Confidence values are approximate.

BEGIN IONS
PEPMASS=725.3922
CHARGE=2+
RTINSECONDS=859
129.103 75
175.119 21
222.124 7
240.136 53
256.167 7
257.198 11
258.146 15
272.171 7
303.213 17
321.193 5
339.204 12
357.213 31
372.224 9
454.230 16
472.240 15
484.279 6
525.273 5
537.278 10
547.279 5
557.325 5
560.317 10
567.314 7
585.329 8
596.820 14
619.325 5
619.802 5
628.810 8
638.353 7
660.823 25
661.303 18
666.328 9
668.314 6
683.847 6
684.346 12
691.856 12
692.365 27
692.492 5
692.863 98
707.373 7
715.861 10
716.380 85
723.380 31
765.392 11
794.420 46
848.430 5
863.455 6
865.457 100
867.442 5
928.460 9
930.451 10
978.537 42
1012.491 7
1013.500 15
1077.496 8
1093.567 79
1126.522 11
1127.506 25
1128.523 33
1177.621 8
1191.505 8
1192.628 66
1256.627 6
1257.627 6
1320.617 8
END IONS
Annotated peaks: 175.119 = y1, 303.213 = y2, 560.317 = y4, 723.380 = y5, 794.420 = y6, 865.457 = y7, 978.537 = y8, 1093.567 = y9, 1192.628 = y10, 596.820 = y10^2, 258.146 = b2, 357.213 = b3, 472.240 = b4, 585.329 = b5, 848.430 = y7-17, 240.136 = b2-18, 339.204 = b3-18, 454.230 = b4-18, 567.314 = b5-18, 638.353 = b6-18, 716.380 = p-18^2, 256.167 = internal-IAA
Proposed peptides:
1. EKVDIAAYQEKR (confident, 99%)
Modified residues: none | Precursor mass error: +5.2 ppm | Bond coverage: 9 of 11 | Protein: Aspartate aminotransferase (SAMN02745219_03478, A0A1M6MMJ2) | Position in protein: 298-309
Likely co-fragmented peptide: KKDM[Oxidation]YVEFGGTR (2+), giving 257.198 = b2, 372.224 = b3, 537.278 = y5, 765.392 = y7, 928.460 = y8

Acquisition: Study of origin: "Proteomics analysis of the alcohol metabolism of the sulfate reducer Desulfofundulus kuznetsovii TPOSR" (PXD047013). Biological source: Desulfofundulus sp. TPOSR. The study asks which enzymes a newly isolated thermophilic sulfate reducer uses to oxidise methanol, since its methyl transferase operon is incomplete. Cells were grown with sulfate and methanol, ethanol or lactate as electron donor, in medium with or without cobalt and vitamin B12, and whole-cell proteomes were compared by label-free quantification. Sample details: strain: TPOSR (DSM 110707); genome: GCF_011393055.1; material: cells; treatment: lactate (20 mM) as electron donor; time: mid-exponential phase. Digestion: trypsin. Instrument: Orbitrap Exploris 480 (fragmentation by HCD).